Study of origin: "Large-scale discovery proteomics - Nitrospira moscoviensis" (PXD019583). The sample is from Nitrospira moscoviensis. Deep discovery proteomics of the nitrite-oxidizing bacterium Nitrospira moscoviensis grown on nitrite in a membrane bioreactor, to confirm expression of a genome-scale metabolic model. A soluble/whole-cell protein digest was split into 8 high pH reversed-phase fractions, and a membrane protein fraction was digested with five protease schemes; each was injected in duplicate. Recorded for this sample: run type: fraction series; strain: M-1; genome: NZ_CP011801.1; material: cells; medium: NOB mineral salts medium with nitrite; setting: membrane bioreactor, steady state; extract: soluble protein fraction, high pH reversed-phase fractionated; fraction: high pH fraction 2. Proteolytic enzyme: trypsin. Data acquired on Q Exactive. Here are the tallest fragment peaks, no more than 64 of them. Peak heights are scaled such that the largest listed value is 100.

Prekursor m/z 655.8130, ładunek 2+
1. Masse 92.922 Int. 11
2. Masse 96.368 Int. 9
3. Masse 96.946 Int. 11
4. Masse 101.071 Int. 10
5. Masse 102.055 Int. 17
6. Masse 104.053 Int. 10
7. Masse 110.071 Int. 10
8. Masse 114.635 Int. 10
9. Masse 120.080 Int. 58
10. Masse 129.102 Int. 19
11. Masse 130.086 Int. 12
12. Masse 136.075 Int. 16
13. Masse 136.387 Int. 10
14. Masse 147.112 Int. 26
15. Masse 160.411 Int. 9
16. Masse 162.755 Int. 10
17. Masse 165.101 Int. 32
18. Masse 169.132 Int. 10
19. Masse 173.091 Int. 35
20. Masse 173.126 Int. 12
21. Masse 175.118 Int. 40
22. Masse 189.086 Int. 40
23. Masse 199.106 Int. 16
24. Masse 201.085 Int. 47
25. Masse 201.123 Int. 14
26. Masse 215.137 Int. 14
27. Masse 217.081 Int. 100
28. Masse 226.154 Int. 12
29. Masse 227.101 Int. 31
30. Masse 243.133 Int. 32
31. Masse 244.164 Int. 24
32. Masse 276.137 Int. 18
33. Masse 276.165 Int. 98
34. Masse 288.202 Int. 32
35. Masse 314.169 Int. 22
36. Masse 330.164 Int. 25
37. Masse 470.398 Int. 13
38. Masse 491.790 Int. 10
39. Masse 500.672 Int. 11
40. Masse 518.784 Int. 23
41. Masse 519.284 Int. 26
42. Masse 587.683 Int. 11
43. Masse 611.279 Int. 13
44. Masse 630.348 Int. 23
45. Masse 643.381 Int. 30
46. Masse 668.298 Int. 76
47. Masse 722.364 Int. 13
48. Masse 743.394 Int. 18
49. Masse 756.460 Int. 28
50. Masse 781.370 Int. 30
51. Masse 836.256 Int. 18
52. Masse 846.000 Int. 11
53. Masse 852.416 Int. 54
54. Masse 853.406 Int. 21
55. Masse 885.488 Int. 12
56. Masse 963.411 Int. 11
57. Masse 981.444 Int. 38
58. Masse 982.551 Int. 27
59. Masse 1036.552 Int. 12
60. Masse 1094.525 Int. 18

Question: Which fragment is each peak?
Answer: y1+ (175.118), y2+ (276.165), y5+ (611.279), y6+ (668.298), y8+ (852.416), b2+ (217.081), b3+ (330.164), a2+ (189.086), internal IEA (314.169), imm(E) (102.055), imm(Y) (136.075)

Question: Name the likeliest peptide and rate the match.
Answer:
#1 SEIEALGGYDTR | 99%

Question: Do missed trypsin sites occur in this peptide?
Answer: No missed cleavages.

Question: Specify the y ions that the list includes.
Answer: y1, y2, y5, y6 and y8.